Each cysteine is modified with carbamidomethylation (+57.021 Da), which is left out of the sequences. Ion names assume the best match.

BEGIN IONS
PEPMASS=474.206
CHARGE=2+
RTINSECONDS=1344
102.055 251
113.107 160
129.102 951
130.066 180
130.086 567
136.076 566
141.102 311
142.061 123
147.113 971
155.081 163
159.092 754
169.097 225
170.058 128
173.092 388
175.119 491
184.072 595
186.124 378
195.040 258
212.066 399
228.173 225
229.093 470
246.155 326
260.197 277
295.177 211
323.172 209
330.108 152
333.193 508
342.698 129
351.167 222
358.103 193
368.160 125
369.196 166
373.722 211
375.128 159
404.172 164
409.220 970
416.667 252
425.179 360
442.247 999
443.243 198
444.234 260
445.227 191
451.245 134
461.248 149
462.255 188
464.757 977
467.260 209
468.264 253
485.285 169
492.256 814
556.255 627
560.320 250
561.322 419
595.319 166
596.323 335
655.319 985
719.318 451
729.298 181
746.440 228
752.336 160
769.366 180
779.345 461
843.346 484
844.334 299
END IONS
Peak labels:
ion	m/z
imm(Y)	136.076
y1	175.119
b2-NH3	212.066
b2	229.093
y2	246.155
b3-NH3	375.128
y3	409.220
y4-CH4SO	492.256
y4	556.255
y5-CH4SO	655.319
y5	719.318
y6-CH4SO	769.366
Candidate: NNYM[Oxidation]YAR (0.99)
Monoisotopic mass: 946.3967 Da
Cleavages seen: 5 of 6
From protein: Neuronal pentraxin receptor (NPTXR, O95502)
Protein positions: 302-308
Protein's organism: Homo sapiens
Neutral mass: 946.397 Da

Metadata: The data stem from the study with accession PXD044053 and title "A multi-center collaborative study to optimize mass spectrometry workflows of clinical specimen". Sample source (organism): Homo sapiens. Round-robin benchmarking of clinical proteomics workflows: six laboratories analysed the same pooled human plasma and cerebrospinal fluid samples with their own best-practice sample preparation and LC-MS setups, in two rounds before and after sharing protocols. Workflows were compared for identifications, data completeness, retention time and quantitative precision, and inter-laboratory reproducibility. The protease used was trypsin. The technique used to fragment the peptides was HCD.